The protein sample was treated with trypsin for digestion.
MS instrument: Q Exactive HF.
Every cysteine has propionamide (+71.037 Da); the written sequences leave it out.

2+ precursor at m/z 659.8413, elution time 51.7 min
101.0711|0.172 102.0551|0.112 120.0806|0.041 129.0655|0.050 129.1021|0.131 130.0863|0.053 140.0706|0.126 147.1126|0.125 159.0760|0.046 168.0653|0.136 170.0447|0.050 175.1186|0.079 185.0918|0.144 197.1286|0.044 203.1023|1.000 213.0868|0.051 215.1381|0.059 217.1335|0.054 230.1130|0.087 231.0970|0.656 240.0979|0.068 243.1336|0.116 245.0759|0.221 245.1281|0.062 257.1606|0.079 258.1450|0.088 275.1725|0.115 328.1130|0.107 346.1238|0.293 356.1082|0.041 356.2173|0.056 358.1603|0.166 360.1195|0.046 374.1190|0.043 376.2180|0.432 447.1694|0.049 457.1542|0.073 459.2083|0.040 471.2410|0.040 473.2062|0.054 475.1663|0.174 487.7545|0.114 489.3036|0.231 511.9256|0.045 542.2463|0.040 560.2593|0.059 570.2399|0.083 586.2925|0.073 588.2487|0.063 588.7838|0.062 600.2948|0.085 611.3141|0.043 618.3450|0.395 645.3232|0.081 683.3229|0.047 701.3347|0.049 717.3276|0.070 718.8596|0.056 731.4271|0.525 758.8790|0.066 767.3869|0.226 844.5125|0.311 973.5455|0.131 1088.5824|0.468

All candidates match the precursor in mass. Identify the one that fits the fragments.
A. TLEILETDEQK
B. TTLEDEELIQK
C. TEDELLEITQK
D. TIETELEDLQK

Answer: C, TEDELLEITQK.

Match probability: 0.99
Explained peaks: imm. Q = 101.07; imm. E = 102.06; y1-18 = 129.10; y1-17 = 130.09; y1 = 147.11; internal IT-18 = 197.13; a2 = 203.10; b2-18 = 213.09; internal IT = 215.14; internal TQ = 230.11; b2 = 231.10; internal EL = 243.13; internal ED = 245.08; y2-18 = 257.16; y2-17 = 258.15; y2 = 275.17; b3-18 = 328.11; b3 = 346.12; internal EDE-18 = 356.11; internal ELL = 356.22; internal DEL = 358.16; internal EDE = 374.12; y3 = 376.22; a4 = 447.17; b4-18 = 457.15; internal DELL = 471.24; b4 = 475.17; y4 = 489.30; a5 = 560.26; b5-18 = 570.24; b5 = 588.25; y5 = 618.35; b6-18 = 683.32; b6 = 701.33; y6 = 731.43; y7 = 844.51; y8 = 973.55; y9 = 1088.58